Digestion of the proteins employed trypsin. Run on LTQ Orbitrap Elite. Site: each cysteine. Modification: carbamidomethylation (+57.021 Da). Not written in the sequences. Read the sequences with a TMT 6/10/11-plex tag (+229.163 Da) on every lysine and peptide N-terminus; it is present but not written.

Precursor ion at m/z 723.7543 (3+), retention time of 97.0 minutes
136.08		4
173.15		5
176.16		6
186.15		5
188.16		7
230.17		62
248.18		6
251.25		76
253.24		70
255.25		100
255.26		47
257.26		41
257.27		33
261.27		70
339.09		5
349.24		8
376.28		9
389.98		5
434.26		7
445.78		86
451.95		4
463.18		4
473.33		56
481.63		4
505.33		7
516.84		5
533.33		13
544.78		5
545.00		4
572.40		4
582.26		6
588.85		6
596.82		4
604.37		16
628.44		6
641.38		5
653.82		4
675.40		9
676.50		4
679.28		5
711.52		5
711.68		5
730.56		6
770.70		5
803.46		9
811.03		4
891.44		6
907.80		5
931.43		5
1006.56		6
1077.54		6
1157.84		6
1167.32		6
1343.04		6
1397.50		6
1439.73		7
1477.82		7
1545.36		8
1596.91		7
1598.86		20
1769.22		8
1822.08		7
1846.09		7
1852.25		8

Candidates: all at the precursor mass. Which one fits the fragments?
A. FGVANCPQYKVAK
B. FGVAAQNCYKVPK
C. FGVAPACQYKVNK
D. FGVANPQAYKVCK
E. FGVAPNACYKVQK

B. Matched b and y ions by option: 4 for A, 9 for B, 4 for C, 4 for D and 4 for E.

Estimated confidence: 99%
Fragment assignments:
* 230.17 = cleaved tag
* 473.33 = y2+
* 604.37 = b4+
* 533.33 = b3+
* 803.46 = b6+
* 376.28 = y1+
* 675.40 = b5+
* 349.24 = a1+
* 434.26 = b2+
* 1477.82 = y8-NH3+
* 505.33 = a3+
* 1077.54 = b8+
* 572.40 = y3+
* 136.08 = Imm-Y